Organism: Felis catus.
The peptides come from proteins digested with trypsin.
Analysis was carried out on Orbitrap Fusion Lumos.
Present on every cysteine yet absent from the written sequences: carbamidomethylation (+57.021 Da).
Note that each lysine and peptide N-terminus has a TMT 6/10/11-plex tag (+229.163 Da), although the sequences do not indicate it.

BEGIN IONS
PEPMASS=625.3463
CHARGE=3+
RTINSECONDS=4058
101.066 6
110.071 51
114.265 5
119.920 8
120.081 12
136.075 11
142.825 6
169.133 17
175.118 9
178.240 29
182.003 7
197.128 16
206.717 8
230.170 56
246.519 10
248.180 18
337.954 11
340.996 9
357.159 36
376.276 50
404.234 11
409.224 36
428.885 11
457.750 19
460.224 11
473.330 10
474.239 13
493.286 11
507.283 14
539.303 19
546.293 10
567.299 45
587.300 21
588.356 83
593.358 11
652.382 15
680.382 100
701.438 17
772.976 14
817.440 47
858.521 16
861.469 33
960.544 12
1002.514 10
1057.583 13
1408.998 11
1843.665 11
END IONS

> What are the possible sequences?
{"SSYIHPVCLPDK": 0.99}

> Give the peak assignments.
{"immonium H": 110.071, "immonium Y": 136.075, "internal-PV-28": 169.133, "internal-PV": 197.128, "intact tag": 230.170, "internal-PVC": 357.159, "y1": 376.276, "b2": 404.234, "b5^2": 409.224, "b6^2": 457.750, "b7^2": 507.283, "a3": 539.303, "b3": 567.299, "b8^2": 587.300, "y3": 588.356, "a4": 652.382, "b4": 680.382, "y4": 701.438, "b5": 817.440, "y5": 861.469, "y6": 960.544, "y7": 1057.583}

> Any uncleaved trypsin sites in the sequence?
No site was missed.

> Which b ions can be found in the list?
b2, b3, b4, b5, b6, b7 and b8.